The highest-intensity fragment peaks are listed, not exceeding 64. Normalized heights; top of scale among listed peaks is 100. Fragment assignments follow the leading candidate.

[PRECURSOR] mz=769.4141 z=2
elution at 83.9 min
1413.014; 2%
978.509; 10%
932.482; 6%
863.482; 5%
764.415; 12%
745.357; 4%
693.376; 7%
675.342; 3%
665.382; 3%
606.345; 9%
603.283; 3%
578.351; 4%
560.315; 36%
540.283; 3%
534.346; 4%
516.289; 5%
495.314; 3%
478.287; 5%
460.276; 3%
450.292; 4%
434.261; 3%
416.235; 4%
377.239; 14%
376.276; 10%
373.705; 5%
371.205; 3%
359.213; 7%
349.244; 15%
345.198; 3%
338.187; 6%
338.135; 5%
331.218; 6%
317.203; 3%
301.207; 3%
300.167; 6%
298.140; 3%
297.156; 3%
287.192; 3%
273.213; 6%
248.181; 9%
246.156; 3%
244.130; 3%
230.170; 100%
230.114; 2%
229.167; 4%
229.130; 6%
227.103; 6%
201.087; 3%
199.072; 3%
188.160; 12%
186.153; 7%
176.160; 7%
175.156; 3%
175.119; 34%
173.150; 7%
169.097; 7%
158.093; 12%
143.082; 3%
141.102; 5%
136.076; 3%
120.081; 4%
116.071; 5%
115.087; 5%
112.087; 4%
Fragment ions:
m/z 175.119: y(1)
m/z 246.156: y(2)
m/z 560.315: y(6)
m/z 675.342: y(7)
m/z 932.482: y(10)
m/z 377.239: b(1)
m/z 478.287: b(2)
m/z 606.345: b(3)
m/z 693.376: b(4)
m/z 764.415: b(5)
m/z 863.482: b(6)
m/z 978.509: b(7)
m/z 158.093: y(1)-NH3
m/z 229.130: y(2)-NH3
m/z 300.167: y(3)-NH3
m/z 371.205: y(4)-NH3
m/z 460.276: b(2)-H2O
m/z 349.244: a(1)
m/z 450.292: a(2)
m/z 578.351: a(3)
m/z 665.382: a(4)
m/z 115.087: internal-AA-CO
m/z 143.082: internal-AA
m/z 230.114: internal-TQ
m/z 244.130: internal-TAA
m/z 112.087: R-NH3 immonium
m/z 120.081: F immonium
m/z 230.170: tag ion
Call: (tmt)-FTQSAVDTAAAAR (confidence 99%)
Modified residues: a TMT 6/10/11-plex tag on the N-terminus
Monoisotopic mass: 1536.8099 Da
Mass error: +2.4 ppm
Bond coverage: 9 of 12
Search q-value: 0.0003
Observed mass: 1536.814 Da
Stretches of unproven order: T8-A11

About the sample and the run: The sample under study is from Emiliania huxleyi. Proteolytic enzyme: trypsin. Fragmentation: HCD; instrument: Q Exactive HF.